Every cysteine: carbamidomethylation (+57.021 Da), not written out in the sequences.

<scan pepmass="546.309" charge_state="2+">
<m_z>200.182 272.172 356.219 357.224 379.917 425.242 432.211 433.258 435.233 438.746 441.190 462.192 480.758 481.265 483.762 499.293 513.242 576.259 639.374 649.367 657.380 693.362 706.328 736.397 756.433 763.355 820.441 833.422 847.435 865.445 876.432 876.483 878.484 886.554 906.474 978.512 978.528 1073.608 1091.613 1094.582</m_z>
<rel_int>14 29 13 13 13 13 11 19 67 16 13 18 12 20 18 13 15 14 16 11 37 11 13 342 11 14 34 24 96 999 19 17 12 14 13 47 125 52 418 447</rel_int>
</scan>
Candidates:
  LLESK[+86.0368]YPR [0.90]
Theoretical neutral mass: 1090.6023 Da | Explained intensity: 71% | Bond coverage: 6 of 7 | Protein match: HEAT repeat-containing protein 1 (Heatr1, G3X9B1) | Species: Mus musculus | Measured neutral mass: 1090.603 Da | Order not fixed by the main ion series: P7-R8
Peak identities: 272.17 is y2; 435.23 is y3; 649.37 is y4; 736.40 is y5; 865.45 is y6; 978.53 is y7; 356.22 is b3; 657.38 is b5; 820.44 is b6; 847.44 is y6-H2O; 480.76 is y7-H2O^2; 425.24 is b4-H2O; 639.37 is b5-H2O; 1091.61 is parent

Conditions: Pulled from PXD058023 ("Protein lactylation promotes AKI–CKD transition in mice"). The sample was prepared from Mus musculus. Sample conditions: material: kidney. The proteins underwent trypsin digestion. The instrument used was timsTOF Pro. Fragment peaks have been charge-reduced to 1+ wherever their charge could be determined.